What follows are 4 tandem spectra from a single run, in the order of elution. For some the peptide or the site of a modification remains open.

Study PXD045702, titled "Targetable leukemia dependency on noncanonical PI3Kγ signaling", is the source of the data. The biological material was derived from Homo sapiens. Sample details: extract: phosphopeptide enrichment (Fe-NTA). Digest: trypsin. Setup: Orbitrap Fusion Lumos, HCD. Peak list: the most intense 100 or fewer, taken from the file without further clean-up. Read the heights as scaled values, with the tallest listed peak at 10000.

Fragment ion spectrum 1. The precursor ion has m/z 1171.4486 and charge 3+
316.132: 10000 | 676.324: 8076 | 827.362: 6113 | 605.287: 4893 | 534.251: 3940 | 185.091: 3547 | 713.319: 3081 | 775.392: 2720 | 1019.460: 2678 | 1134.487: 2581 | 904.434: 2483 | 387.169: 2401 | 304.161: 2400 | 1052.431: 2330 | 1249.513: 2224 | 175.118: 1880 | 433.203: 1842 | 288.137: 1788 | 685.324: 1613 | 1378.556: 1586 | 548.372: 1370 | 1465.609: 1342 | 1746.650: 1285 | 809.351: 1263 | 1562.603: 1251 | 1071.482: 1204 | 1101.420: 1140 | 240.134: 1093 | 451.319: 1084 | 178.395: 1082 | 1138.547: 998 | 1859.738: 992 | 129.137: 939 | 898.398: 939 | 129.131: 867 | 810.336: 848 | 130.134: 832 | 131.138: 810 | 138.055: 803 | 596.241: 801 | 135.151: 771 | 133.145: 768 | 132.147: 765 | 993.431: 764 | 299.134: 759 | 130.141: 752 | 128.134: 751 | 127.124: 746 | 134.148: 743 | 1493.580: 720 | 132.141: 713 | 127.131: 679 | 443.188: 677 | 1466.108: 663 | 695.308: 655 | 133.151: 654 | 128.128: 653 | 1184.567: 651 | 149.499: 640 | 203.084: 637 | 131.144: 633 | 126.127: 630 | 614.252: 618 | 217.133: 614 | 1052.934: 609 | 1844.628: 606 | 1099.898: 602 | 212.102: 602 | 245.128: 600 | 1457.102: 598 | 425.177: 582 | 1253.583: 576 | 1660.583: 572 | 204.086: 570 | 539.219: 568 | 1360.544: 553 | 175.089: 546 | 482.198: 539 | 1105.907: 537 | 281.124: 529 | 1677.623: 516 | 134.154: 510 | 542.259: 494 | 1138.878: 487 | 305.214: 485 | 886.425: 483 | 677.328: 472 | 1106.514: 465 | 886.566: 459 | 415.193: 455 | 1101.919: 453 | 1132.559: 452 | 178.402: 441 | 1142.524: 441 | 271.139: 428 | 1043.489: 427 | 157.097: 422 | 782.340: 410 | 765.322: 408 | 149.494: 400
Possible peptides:
  (+42.01)-AAMAPGGSGSGGGVNPFLS(+79.97)DS(+79.97)DEDDDEVAATEER [55%]
  (+42.01)-AAMAPGGS(+79.97)GSGGGVNPFLSDS(+79.97)DEDDDEVAATEER [25%]
  (+42.01)-AAMAPGGSGS(+79.97)GGGVNPFLSDS(+79.97)DEDDDEVAATEER [15%]
These differ only in where the modification sits.
Neutral mass: 3511.324 Da
Ions assigned (best match): 126.127 -> reporter, 127.124 -> reporter, 127.131 -> reporter, 128.128 -> reporter, 128.134 -> reporter, 129.131 -> reporter, 129.137 -> reporter, 130.134 -> reporter, 130.141 -> reporter, 131.138 -> reporter, 131.144 -> reporter, 132.141 -> reporter, 132.147 -> reporter, 133.145 -> reporter, 133.151 -> reporter, 134.148 -> reporter, 134.154 -> reporter, 135.151 -> reporter, 157.097 -> a2+, 175.089 -> internal-AM-CO, 175.118 -> y1+, 185.091 -> b2+, 203.084 -> internal-AM, 212.102 -> internal-NP, 217.133 -> internal-PF-CO, 245.128 -> internal-PF, 271.139 -> internal-GVN, 288.137 -> a3+, 299.134 -> internal-PGGS, 304.161 -> y2+, 316.132 -> b3+, 387.169 -> b4+, 415.193 -> y3-H2O+, 433.203 -> y3+, 443.188 -> internal-PGGSGS, 534.251 -> y4+, 605.287 -> y5+, 676.324 -> y6+, 677.328 -> y6+ iso1, 775.392 -> y7+, 886.425 -> y8-H2O+, 904.434 -> y8+, 1019.460 -> y9+, 1101.420 -> y19-H3PO4++, 1101.919 -> y19-H3PO4++ iso1, 1134.487 -> y10+, 1249.513 -> y11+, 1360.544 -> y12-H2O+, 1378.556 -> y12+, 1493.580 -> y13+, 1562.603 -> y14-H3PO4+, 1660.583 -> y14+, 1677.623 -> y15-H3PO4+, 1844.628 -> y16-H3PO4+

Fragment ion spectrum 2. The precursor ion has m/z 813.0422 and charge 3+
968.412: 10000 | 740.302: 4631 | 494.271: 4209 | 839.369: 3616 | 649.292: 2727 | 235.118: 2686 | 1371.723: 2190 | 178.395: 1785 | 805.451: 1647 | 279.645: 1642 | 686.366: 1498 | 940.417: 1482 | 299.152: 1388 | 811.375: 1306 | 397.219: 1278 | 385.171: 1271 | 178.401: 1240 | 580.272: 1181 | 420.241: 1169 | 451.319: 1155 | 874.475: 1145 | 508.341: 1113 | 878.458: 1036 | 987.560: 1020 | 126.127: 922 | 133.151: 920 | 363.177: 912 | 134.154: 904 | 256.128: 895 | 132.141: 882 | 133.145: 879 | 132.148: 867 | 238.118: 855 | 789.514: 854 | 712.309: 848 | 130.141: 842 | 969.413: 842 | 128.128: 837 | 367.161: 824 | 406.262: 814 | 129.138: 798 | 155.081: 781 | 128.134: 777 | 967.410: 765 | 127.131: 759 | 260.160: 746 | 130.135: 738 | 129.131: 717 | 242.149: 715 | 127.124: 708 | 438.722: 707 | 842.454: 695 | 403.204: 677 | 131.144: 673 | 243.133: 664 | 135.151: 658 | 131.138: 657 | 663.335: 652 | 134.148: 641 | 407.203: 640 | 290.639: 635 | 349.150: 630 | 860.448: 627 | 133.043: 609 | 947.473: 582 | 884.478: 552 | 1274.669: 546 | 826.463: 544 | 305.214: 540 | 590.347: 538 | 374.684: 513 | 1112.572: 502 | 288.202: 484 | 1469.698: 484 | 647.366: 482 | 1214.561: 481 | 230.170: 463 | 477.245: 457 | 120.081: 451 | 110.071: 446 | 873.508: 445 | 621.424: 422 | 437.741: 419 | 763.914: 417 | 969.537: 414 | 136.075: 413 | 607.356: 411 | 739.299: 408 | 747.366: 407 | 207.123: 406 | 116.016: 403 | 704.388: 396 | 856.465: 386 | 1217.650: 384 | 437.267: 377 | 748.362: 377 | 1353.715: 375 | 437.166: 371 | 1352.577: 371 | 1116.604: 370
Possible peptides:
  (+304.21)-DC(+57.02)C(+57.02)VEPGTELS(+79.97)PTLPHQL [99%]
Modified residues: a TMTpro tag on the N-terminus, carbamidomethylation on C2, carbamidomethylation on C3 and phosphorylation on S11
Molecular formula: C94[13C]7H163N24[15N]2O37PS2
Cleavages seen: 11 of 17
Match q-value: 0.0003
Neutral mass: 2436.105 Da
Order not fixed by the main ion series: P6-E9, L10-S11, P12-T13, Q17-L18
Ions assigned: 110.071 -> Imm-H, 126.127 -> reporter, 127.124 -> reporter, 127.131 -> reporter, 128.128 -> reporter, 128.134 -> reporter, 129.131 -> reporter, 129.138 -> reporter, 130.135 -> reporter, 130.141 -> reporter, 131.138 -> reporter, 131.144 -> reporter, 132.141 -> reporter, 132.148 -> reporter, 133.043 -> Imm-C(cam), 133.145 -> reporter, 133.151 -> reporter, 134.148 -> reporter, 134.154 -> reporter, 135.151 -> reporter, 155.081 -> internal-PG, 207.123 -> internal-PH-CO, 235.118 -> internal-PH, 238.118 -> internal-PGT-H2O, 242.149 -> y2-H2O+, 243.133 -> y2-NH3+, 256.128 -> internal-PGT, 260.160 -> y2+, 305.214 -> whole tag, 363.177 -> internal-PHQ, 385.171 -> internal-EPGT, 397.219 -> y3+, 420.241 -> b1+, 437.741 -> y8-H3PO4++, 477.245 -> y4-NH3+, 494.271 -> y4+, 580.272 -> b2+, 607.356 -> y5+, 686.366 -> y13-H3PO4++, 712.309 -> a3+, 740.302 -> b3+, 805.451 -> y7+, 811.375 -> a4+, 839.369 -> b4+, 874.475 -> y8-H3PO4+, 940.417 -> a5+, 968.412 -> b5+, 969.413 -> b5+ iso1, 987.560 -> y9-H3PO4+, 1116.604 -> y10-H3PO4+, 1217.650 -> y11-H3PO4+, 1274.669 -> y12-H3PO4+, 1352.577 -> b9+, 1371.723 -> y13-H3PO4+, 1469.698 -> y13+

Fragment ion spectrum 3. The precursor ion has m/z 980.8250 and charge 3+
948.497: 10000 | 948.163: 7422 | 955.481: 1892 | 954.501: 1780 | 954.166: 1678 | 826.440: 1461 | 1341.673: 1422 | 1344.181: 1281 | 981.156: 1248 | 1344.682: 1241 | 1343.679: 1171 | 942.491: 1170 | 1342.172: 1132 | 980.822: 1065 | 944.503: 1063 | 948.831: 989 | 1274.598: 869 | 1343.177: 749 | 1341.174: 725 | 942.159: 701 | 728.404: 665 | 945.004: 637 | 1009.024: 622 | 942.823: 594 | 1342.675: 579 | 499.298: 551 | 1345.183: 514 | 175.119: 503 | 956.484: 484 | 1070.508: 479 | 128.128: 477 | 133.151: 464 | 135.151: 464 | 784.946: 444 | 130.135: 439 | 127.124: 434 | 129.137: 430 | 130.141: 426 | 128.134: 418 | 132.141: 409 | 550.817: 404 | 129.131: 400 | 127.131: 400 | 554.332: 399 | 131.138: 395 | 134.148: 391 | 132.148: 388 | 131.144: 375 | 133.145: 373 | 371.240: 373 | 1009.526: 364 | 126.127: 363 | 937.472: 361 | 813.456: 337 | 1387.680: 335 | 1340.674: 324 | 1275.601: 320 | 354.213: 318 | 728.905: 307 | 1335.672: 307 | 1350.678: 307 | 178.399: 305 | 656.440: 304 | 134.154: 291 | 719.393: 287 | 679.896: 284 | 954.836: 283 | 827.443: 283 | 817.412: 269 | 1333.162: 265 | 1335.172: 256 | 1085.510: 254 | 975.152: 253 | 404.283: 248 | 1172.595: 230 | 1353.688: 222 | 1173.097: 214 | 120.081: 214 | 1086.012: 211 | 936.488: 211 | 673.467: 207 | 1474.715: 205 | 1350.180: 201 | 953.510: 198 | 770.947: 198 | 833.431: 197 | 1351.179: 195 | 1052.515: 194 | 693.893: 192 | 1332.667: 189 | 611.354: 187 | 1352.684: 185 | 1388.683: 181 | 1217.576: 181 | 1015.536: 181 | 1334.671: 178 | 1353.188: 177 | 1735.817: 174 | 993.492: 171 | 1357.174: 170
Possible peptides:
  (+304.21)-VLRPPGGGS(+79.97)NFSLGFDEPTEQPVR [98%]
Modified residues: a TMTpro tag on the N-terminus and phosphorylation on S9
Molecular formula: C121[13C]7H200N33[15N]2O42P
Cleavages seen: 13 of 23
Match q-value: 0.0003
Neutral mass: 2939.453 Da
Order not fixed by the main ion series: L2-R3, P4-S9, N10-F11, P18-E20, P22-V23
Ions assigned: 120.081 -> Imm-F, 126.127 -> reporter, 127.124 -> reporter, 127.131 -> reporter, 128.128 -> reporter, 128.134 -> reporter, 129.131 -> reporter, 129.137 -> reporter, 130.135 -> reporter, 130.141 -> reporter, 131.138 -> reporter, 131.144 -> reporter, 132.141 -> reporter, 132.148 -> reporter, 133.145 -> reporter, 133.151 -> reporter, 134.148 -> reporter, 134.154 -> reporter, 135.151 -> reporter, 175.119 -> y1+, 354.213 -> y3-NH3+, 371.240 -> y3+, 404.283 -> b1+, 499.298 -> y4+, 554.332 -> b9-H3PO4++, 611.354 -> b10-H3PO4++, 656.440 -> b3-NH3+, 673.467 -> b3+, 728.404 -> b12-H3PO4++, 728.905 -> b12-H3PO4++ iso1, 784.946 -> b13-H3PO4++, 813.456 -> b14-H3PO4++, 826.440 -> y7+, 827.443 -> y7+ iso1, 937.472 -> y8-H2O+, 944.503 -> b16-H3PO4++, 945.004 -> b16-H3PO4++ iso1, 948.163 -> precursor-H3PO4+++, 948.497 -> precursor-H3PO4+++ iso1, 948.831 -> precursor-H3PO4+++ iso2, 955.481 -> y8+, 956.484 -> y8+ iso1, 980.822 -> precursor+++, 981.156 -> precursor+++ iso1, 993.492 -> b16++, 1009.024 -> b17-H3PO4++, 1009.526 -> b17-H3PO4++ iso1, 1070.508 -> y9+, 1085.510 -> y21-H3PO4++, 1086.012 -> y21-H3PO4++ iso1, 1172.595 -> b20-H3PO4++, 1173.097 -> b20-H3PO4++ iso1, 1217.576 -> y10+, 1274.598 -> y11+, 1275.601 -> y11+ iso1, 1387.680 -> y12+, 1388.683 -> y12+ iso1, 1474.715 -> y13+, 1735.817 -> y15+

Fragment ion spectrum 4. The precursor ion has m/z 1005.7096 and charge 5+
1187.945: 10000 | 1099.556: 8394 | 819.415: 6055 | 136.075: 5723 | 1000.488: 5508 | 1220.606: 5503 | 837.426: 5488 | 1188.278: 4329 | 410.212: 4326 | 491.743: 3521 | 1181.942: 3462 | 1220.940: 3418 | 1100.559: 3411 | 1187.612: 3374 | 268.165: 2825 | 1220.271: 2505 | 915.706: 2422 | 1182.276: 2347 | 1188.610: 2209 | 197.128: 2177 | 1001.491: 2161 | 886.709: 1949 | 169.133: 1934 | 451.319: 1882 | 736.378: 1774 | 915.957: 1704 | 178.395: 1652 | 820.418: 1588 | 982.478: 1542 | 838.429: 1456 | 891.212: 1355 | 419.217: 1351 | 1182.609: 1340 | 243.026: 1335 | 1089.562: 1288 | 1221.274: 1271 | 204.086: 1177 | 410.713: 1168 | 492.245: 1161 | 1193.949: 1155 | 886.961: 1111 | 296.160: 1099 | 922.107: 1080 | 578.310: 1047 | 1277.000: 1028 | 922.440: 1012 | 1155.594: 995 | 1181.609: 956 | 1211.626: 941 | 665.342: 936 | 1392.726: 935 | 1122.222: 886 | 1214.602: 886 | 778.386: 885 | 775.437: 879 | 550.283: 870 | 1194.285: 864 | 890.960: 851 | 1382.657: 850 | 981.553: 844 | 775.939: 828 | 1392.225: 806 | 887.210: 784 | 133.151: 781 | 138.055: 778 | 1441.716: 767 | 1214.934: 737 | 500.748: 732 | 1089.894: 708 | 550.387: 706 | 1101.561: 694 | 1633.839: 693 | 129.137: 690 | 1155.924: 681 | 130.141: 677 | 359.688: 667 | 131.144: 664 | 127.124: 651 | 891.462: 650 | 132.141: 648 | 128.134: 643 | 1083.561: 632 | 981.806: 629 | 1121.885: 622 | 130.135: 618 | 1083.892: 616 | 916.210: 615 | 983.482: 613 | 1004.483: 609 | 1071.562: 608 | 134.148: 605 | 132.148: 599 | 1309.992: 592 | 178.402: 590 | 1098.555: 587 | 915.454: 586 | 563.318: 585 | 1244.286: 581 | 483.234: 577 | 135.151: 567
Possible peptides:
  (+304.21)-GSESATYVPVAPPTPAWQPEIK(+304.21)PEPAWHDQDETSS(+79.97)VK(+304.21) [75%]
  (+304.21)-GSESATYVPVAPPTPAWQPEIK(+304.21)PEPAWHDQDETS(+79.97)SVK(+304.21) [15%]
  (+304.21)-GSESATYVPVAPPTPAWQPEIK(+304.21)PEPAWHDQDET(+79.97)SSVK(+304.21) [5%]
These differ only in where the modification sits.
Neutral mass: 5023.512 Da
Ions assigned (best match): 127.124 -> reporter, 128.134 -> reporter, 129.137 -> reporter, 130.135 -> reporter, 130.141 -> reporter, 131.144 -> reporter, 132.141 -> reporter, 132.148 -> reporter, 133.151 -> reporter, 134.148 -> reporter, 135.151 -> reporter, 136.075 -> Imm-Y, 169.133 -> internal-VP-CO, 197.128 -> internal-VP, 268.165 -> internal-PVA, 296.160 -> internal-PPT, 451.319 -> y1+, 483.234 -> internal-PAWQ, 550.387 -> y2+, 563.318 -> internal-PVAPPT, 578.310 -> b3+, 665.342 -> b4+, 736.378 -> b5+, 819.415 -> b6-H2O+, 820.418 -> b6-H2O+ iso1, 837.426 -> b6+, 838.429 -> b6+ iso1, 982.478 -> b7-H2O+, 983.482 -> b7-H2O+ iso1, 1000.488 -> b7+, 1001.491 -> b7+ iso1, 1071.562 -> a8+, 1099.556 -> b8+, 1100.559 -> b8+ iso1, 1101.561 -> b8+ iso2, 1121.885 -> y23+++, 1122.222 -> y23+++ iso1, 1211.626 -> b28+++, 1220.271 -> y26+++, 1220.606 -> y26+++ iso1, 1220.940 -> y26+++ iso2, 1221.274 -> y26+++ iso3, 1392.225 -> y19-H3PO4++, 1392.726 -> y19-H3PO4++ iso1